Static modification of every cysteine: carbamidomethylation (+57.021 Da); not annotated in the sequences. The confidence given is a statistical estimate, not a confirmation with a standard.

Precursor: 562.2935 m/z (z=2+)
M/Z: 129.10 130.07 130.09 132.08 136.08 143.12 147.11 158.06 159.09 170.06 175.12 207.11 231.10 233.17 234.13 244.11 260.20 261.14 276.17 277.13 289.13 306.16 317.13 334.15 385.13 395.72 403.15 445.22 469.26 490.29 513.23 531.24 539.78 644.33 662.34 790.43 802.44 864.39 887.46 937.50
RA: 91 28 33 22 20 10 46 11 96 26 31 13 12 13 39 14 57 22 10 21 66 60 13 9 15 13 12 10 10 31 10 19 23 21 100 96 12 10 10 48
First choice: WFKGN[Deamidated]TELK
Reliability: very high
Modified residues: deamidation on N5; Elemental formula: C53H78N12O15; Bonds covered: 6 of 8; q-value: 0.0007; Residues the ladder does not order: G4-N5, T6-E7
Peak identities:
147.11: y1 +K
260.20: y2 +L
490.29: y4 +TE
662.34: y6 +GN[Deamidated]
790.43: y7 +K
395.72: y7++
937.50: y8 +F
469.26: y8++
334.15: b2 +WF
864.39: b7
129.10: y1-H2O
130.09: y1-NH3
644.33: y6-H2O
445.22: b3-NH3
306.16: a2
231.10: internal TE
276.17: internal FK
403.15: internal GN[Deamidated]TE
159.09: imm. W

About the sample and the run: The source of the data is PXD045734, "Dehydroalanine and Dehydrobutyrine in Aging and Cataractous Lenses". The sample material stems from Homo sapiens. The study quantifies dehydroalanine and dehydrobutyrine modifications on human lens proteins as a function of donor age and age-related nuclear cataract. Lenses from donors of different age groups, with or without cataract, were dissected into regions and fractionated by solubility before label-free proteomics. Peptides were generated by digestion with trypsin. Setup: Q Exactive, HCD.